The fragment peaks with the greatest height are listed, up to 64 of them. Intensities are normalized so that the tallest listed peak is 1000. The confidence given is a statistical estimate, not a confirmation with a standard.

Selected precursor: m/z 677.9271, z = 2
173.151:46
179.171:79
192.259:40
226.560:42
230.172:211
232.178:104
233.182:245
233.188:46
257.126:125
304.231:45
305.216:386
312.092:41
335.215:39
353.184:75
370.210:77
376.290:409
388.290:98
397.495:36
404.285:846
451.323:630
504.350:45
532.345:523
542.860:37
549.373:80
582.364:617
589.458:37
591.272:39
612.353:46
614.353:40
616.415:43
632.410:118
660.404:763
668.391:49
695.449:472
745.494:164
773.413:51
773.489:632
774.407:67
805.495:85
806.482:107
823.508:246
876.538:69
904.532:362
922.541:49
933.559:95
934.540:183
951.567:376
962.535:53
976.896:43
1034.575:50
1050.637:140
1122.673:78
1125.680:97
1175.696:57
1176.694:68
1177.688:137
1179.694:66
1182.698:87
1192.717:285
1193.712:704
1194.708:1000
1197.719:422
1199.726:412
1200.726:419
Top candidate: (tmtpro)-VQAGIMK(tmtpro)
Probability: 0.40
Not ruled out: (tmtpro)-VAGQIMK(tmtpro) (0.15); none of these (0.45)
Measured neutral mass: 1353.840 Da
Fragment matches under the best match: int QAG at 257.126 | tag ion at 305.216 | int QAGI at 370.210 | a1 at 376.290 | b1 at 404.285 | y1 at 451.323 | a2 at 504.350 | b2 at 532.345 | y2 at 582.364 | a4 at 632.410 | b4 at 660.404 | y3 at 695.449 | a5 at 745.494 | b5 at 773.489 | y5-NH3 at 806.482 | y5 at 823.508 | a6 at 876.538 | b6 at 904.532 | y6-NH3 at 934.540 | y6 at 951.567

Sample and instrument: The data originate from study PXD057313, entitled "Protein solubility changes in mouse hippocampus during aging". Source species: Mus musculus. Enzyme: trypsin. Precursors were fragmented using HCD; instrument: Orbitrap Exploris 480.